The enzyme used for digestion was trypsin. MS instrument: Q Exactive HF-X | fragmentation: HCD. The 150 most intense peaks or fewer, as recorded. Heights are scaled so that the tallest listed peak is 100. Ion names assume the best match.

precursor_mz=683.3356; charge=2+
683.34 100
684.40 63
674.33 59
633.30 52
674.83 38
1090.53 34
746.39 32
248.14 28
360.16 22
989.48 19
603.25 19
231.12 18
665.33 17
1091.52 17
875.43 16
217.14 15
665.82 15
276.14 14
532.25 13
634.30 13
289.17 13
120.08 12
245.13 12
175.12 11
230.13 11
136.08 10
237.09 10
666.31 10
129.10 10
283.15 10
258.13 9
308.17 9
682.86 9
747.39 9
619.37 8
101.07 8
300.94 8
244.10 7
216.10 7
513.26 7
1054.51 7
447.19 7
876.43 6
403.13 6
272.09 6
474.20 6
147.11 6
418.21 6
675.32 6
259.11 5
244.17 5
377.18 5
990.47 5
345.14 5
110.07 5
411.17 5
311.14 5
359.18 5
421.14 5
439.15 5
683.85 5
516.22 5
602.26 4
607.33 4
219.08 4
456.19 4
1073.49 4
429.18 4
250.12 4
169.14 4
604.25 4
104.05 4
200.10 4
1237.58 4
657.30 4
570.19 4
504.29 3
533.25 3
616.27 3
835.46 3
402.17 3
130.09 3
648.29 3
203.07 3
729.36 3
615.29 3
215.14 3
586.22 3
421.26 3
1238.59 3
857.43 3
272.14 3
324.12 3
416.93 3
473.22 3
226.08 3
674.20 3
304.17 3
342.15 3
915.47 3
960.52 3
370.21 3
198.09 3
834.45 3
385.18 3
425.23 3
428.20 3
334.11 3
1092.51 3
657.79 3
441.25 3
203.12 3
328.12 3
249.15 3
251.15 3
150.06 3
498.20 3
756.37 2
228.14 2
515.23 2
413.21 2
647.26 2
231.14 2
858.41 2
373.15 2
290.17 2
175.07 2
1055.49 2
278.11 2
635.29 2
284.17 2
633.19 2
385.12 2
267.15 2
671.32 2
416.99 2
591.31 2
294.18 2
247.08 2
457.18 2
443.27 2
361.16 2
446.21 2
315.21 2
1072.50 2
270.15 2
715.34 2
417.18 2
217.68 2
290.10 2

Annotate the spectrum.
175.12 [y1 +R] | 289.17 [y2 +N] | 418.21 [y3 +E] | 532.25 [y4 +N] | 633.30 [y5 +T] | 746.39 [y6 +I] | 875.43 [y7 +E] | 989.48 [y8 +N] | 1090.53 [y9 +T] | 276.14 [b2 +QF] | 377.18 [b3 +T] | 272.14 [y2-NH3] | 515.23 [y4-NH3] | 615.29 [y5-H2O] | 616.27 [y5-NH3] | 729.36 [y6-NH3] | 857.43 [y7-H2O] | 858.41 [y7-NH3] | 1073.49 [y9-NH3] | 258.13 [b2-H2O] | 259.11 [b2-NH3] | 359.18 [b3-H2O] | 360.16 [b3-NH3] | 473.22 [b4-H2O] | 474.20 [b4-NH3] | 602.26 [b5-H2O] | 603.25 [b5-NH3] | 101.07 [a1] | 248.14 [a2] | 674.33 [precursor-H2O 2+] | 198.09 [int TN-H2O] | 215.14 [int IT] | 216.10 [int TN] | 226.08 [int NE-H2O] | 244.10 [int NE] | 345.14 [int TNE] | 120.08 [imm(F)] | 249.15 [a2 13C] | 361.16 [b3-NH3 13C] | 604.25 [b5-NH3 13C] | 674.83 [precursor-H2O 2+ 13C] | 675.32 [precursor-H2O 2+ 13C2] | 747.39 [y6 13C] | 876.43 [y7 13C] | 1091.52 [y9 13C]

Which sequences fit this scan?
QFTNEITNENR [99%]

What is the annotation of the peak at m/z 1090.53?
m/z 1090.53 is labelled y9, which refers to the last 9 residues (TNEITNENR), charge 1+.